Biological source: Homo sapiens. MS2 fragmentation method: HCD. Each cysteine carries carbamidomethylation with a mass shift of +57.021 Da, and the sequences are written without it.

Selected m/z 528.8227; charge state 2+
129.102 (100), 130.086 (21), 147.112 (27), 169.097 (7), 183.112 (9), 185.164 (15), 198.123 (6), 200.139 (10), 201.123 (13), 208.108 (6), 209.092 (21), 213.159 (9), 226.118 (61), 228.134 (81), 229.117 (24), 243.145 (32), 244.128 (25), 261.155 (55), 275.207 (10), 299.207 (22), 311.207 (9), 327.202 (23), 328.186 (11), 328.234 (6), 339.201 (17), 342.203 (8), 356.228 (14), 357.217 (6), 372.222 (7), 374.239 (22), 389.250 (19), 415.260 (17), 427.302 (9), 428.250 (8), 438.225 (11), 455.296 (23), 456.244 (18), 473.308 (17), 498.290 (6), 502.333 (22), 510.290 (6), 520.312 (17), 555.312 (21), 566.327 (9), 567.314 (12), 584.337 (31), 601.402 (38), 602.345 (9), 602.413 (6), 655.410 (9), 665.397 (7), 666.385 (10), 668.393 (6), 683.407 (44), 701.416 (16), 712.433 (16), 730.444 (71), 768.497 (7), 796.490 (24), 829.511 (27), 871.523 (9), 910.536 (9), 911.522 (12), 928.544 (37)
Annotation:
| m/z | ion |
|---|---|
| 129.102 | y1-H2O |
| 228.134 | int(IN) |
| 226.118 | b3-NH3 |
| 261.155 | y2 |
| 683.407 | b7 |
| 928.544 | y9 |
| 243.145 | b3 |
| 584.337 | b6 |
| 147.112 | y1 |
| 244.128 | y2-NH3 |
| 796.490 | b8 |
| 229.117 | int(VE) |
| 455.296 | b5 |
| 327.202 | int(VIN) |
| 374.239 | y3 |
| 130.086 | y1-NH3 |
| 456.244 | int(EVIN) |
| 520.312 | p-NH3^2 |
| 473.308 | y4 |
| 339.201 | b4-NH3 |
| 701.416 | y6 |
| 185.164 | int(LV-CO) |
| 356.228 | b4 |
| 201.123 | int(VE-CO) |
| 567.314 | b6-NH3 |
| 911.522 | y9-NH3 |
| 328.186 | int(VEV) |
| 200.139 | int(IN-CO) |
| 666.385 | b7-NH3 |
| 602.345 | y5 |
| 655.410 | a7 |
| 566.327 | b6-H2O |
| 871.523 | y8 |
| 427.302 | a5 |
| 213.159 | int(LV) |
| 910.536 | b9 |
| 342.203 | b7^2 |
| 768.497 | a8 |
| 169.097 | b2-NH3 |
| 665.397 | b7-H2O |
| 328.234 | a4 |
First choice: KGGLVEVINK
Certainty: near certain, 99%
Other possibilities: none
Modifications: none
Calculated mass: 1055.6339 Da
Precursor error: -2.9 ppm
Backbone bonds with an ion: 9 of 9
Measured neutral mass: 1055.631 Da
Residues whose order the peaks leave open: none